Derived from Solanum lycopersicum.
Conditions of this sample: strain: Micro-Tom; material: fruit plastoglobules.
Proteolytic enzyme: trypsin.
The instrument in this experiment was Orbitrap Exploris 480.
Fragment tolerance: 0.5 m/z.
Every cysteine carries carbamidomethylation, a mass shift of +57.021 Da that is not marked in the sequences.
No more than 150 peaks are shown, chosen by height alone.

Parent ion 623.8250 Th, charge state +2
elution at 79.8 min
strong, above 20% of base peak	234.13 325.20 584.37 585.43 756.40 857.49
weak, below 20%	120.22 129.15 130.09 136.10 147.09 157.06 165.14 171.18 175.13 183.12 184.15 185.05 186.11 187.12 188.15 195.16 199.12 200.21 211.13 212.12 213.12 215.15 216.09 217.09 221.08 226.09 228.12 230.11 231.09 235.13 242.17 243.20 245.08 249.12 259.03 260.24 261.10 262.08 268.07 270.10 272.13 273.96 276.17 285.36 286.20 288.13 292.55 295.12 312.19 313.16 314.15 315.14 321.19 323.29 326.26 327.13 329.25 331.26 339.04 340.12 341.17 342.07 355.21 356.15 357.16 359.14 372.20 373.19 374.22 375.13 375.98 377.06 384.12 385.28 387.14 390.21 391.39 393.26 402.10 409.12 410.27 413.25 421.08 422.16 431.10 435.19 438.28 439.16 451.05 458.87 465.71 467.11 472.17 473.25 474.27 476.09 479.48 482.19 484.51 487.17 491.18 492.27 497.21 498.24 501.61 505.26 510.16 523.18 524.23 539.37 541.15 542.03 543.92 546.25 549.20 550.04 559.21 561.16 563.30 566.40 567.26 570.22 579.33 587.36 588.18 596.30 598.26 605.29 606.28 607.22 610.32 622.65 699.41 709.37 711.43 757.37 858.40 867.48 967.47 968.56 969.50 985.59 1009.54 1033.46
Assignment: NFQTGDPLNIK
Posterior probability: 0.99
Formula: C55H87N15O18; Error: +0.1 ppm; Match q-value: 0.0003; From protein: Transmembrane 9 superfamily member (A0A3Q7GLA0); Protein positions: 32-42; Taxon: Solanum lycopersicum; Neutral mass: 1245.635 Da; Residues whose order the peaks leave open: N1-F2, P7-L8
Labelled peaks: F immonium (120.22), y1-18 (129.15), y1-17 (130.09), y1 (147.09), a2 (234.13), y2-18 (242.17), b2-17 (245.08), y2 (260.24), b2 (262.08), y3-17 (357.16), b3-18 (372.20), b3-17 (373.19), y3 (374.22), y3 isotope (375.13), b3 (390.21), b3 isotope (391.39), b4-18 (473.25), b4-17 (474.27), b4 (491.18), y5 (584.37), y5 isotope (585.43), y6 (699.41), y7 (756.40), y7 isotope (757.37), y8 (857.49), y8 isotope (858.40), y9-18 (967.47), y9 (985.59)